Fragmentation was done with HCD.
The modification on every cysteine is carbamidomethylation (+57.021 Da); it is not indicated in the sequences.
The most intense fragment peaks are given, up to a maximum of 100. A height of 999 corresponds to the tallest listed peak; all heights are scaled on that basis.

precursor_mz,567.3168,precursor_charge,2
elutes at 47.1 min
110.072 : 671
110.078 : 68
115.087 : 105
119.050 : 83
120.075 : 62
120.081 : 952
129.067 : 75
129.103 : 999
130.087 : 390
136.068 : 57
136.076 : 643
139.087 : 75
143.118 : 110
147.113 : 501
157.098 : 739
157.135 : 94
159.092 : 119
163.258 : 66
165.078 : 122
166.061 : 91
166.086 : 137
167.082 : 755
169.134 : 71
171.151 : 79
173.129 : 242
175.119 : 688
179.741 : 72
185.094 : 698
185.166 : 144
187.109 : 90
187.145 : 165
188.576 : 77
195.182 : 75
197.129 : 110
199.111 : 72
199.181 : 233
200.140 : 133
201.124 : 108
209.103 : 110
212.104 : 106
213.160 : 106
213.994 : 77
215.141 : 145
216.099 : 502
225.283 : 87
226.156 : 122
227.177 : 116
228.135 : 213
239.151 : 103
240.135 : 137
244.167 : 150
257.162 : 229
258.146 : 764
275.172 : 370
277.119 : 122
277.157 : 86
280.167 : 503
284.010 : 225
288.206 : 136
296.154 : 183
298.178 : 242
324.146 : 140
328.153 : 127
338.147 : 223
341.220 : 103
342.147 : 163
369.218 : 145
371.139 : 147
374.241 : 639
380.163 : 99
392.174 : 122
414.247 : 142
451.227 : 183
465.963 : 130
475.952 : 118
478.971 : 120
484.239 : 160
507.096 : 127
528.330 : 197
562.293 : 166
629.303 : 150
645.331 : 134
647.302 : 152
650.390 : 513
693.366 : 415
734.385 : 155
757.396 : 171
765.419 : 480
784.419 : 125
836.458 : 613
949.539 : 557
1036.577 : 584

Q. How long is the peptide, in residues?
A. Peptide length = 10 residues.

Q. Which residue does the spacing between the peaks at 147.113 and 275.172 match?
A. The residue matching the gap of 128.059 is glutamine (Q), residue mass 128.059.

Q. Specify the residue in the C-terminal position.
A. Lysine [K].

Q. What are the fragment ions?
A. 129.103 (y1-H2O); 130.087 (y1-NH3); 136.076 (Imm-Y); 147.113 (y1); 157.098 (a2); 167.082 (b2-H2O); 173.129 (int(SL-CO)); 185.094 (b2); 185.166 (int(LV-CO)); 200.140 (int(VQ-CO)); 201.124 (int(SL)); 213.160 (int(LV)); 228.135 (int(VQ)); 257.162 (y2-H2O); 258.146 (y2-NH3); 275.172 (y2); 277.157 (int(YL)); 280.167 (b3-H2O); 298.178 (b3); 341.220 (a4); 369.218 (b4); 374.241 (y3); 484.239 (b5); 629.303 (b6-H2O); 647.302 (b6); 650.390 (y5); 765.419 (y6); 836.458 (y7); 949.539 (y8); 1036.577 (y9)

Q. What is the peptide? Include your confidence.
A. PSLAN[Deamidated]YLVQK
ID confidence: 99%

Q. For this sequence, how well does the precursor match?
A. The theoretical value, m/z 567.3137, yields a relative error of +5.5 ppm.

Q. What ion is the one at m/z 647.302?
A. Ion b6 is the peak at m/z 647.302: the first 6 residues (PSLANY), charge 1+.

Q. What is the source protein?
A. Histone-lysine N-methyltransferase SUV39H1 (SUV39H1, O43463), residues 112 to 121.